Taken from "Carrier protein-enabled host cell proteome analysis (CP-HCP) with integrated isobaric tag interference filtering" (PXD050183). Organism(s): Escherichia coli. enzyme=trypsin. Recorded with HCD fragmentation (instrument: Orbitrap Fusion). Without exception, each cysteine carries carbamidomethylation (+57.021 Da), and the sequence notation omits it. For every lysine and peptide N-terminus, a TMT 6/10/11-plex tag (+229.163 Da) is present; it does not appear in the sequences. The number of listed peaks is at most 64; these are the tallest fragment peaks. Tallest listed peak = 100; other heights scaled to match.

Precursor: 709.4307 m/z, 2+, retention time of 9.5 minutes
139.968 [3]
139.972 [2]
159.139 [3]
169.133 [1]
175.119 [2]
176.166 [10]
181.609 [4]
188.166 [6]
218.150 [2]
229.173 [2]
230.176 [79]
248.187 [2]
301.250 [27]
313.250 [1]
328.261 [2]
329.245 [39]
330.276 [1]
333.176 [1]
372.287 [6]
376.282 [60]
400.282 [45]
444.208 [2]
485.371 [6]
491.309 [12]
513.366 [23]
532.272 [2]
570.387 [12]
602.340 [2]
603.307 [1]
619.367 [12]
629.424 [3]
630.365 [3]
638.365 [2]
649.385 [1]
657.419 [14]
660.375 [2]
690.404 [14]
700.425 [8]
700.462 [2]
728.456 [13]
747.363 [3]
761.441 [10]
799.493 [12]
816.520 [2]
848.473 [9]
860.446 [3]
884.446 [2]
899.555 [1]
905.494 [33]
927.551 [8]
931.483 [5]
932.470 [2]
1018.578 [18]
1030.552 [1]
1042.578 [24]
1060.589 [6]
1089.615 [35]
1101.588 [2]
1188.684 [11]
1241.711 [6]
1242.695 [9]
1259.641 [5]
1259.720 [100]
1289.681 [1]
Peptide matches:
1) VALGSAAQDK (confident)
Formula: C56[13C]8H110N14[15N]2O19
Mass error: +8.9 ppm
Matched intensity: 60%
Cleavages seen: 9 of 9
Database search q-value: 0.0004
Protein's organism: Escherichia coli
Order not shown by the fragments: none
Peak annotations: y(1) = 376.282; y(2) = 491.309; y(3) = 619.367; y(4) = 690.404; y(5) = 761.441; y(6) = 848.473; y(7) = 905.494; y(8) = 1018.578; y(9) = 1089.615; b(1) = 329.245; b(2) = 400.282; b(3) = 513.366; b(4) = 570.387; b(5) = 657.419; b(6) = 728.456; b(7) = 799.493; b(8) = 927.551; b(9) = 1042.578; y(3)-17 = 602.340; a(1) = 301.250; a(2) = 372.287; a(3) = 485.371; a(5) = 629.424; a(6) = 700.462; a(8) = 899.555; p-18(2+) = 700.425